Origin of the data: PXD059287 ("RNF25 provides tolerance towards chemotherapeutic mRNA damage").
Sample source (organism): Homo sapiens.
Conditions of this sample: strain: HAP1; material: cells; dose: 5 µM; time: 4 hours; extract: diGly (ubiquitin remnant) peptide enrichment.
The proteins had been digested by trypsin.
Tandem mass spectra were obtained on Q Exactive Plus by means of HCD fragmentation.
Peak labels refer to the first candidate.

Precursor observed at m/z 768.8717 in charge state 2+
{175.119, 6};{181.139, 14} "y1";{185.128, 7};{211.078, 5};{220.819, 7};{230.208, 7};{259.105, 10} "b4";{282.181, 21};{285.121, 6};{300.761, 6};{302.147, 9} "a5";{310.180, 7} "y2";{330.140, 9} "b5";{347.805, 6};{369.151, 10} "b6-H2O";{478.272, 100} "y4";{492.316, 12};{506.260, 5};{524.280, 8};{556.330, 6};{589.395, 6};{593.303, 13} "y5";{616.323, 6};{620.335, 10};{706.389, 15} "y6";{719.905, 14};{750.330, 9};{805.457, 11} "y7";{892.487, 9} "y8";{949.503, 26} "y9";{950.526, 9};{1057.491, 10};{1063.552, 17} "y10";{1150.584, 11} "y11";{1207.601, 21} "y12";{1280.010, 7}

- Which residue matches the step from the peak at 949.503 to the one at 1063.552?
  The spacing comes out at 114.049. That corresponds to asparagine (N), residue mass 114.043.

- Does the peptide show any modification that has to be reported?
  Yes, record a heavy SILAC label on R17.

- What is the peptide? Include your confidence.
  SGGGAGSNGSVLDPAER[+6.0201]
P(correct): 99%

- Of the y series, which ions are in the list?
  y1, y2, y4, y5, y6, y7, y8, y9, y10, y11 and y12.

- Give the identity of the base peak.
  At m/z 478.272 the ion is y4, which denotes the last 4 residues (PAER), charge 1+.

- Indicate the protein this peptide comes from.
  Isoform 2 of Plectin (PLEC, Q15149-2), residues 42 to 58; the same sequence is also encoded elsewhere (other genes: 1).